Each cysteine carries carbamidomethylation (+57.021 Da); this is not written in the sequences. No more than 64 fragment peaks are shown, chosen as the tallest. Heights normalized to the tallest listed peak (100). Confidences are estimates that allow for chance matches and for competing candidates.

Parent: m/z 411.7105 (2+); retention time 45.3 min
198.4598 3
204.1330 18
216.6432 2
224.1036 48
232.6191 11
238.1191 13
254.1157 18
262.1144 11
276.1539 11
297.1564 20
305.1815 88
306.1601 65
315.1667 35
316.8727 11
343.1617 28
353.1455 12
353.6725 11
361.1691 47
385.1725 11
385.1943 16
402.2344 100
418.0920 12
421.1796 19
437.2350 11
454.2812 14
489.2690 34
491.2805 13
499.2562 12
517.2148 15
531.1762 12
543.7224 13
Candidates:
* FWSPTGK [85%]
Formula: C40H55N9O10
Theoretical neutral mass: 821.4072 Da
Matched intensity: 48%
Cleavages seen: 4 of 6
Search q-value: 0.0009
Precursor neutral mass: 821.406 Da
Peptide ends: one end was not made by the enzyme
Fragment matches:
ion	m/z
y2	204.1330
y3	305.1815
a2	306.1601
int. SPTG	343.1617
y4	402.2344
b3	421.1796
y5	489.2690

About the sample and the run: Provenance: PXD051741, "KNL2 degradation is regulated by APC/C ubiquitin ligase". The sample under study is from Arabidopsis thaliana. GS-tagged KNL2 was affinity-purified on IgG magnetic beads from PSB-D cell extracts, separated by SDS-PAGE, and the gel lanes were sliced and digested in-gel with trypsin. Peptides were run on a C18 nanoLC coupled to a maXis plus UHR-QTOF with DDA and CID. The sample: extract: IgG bead affinity purification, in-gel tryptic digest. The protease here was trypsin. The instrument used was maXis.